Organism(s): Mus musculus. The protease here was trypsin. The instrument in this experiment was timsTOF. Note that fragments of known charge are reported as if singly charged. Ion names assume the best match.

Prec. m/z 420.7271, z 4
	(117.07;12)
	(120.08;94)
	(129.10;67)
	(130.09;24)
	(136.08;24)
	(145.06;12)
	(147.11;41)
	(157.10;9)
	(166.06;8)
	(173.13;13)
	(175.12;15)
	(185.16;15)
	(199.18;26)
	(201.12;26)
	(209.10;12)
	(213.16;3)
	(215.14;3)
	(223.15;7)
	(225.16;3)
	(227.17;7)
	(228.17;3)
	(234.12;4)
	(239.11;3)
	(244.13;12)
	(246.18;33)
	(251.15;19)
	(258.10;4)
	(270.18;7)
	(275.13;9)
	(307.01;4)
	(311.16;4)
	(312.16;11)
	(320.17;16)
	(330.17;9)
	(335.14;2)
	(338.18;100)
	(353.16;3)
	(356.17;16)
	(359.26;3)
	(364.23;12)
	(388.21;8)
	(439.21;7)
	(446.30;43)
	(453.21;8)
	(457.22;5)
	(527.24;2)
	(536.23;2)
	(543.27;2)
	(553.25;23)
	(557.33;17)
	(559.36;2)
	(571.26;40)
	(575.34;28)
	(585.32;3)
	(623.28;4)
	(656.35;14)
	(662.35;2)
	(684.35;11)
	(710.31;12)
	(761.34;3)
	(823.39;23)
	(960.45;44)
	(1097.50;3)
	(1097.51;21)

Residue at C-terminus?
R (arginine).

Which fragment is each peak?
175.12 y1 +R; 338.18 y2 +Y; 453.21 y3 +D; 710.31 y5 +QE; 823.39 y6 +L; 960.45 y7 +H; 1097.51 y8 +H; 662.35 y10++ +II; 145.06 b2 +SG; 244.13 b3 +V; 117.07 a2; 270.18 int. GVL; 364.23 int. IIH; 388.21 int. IHH; 136.08 Y immonium

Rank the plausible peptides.
1. SGVLIIHHLQEDYR - high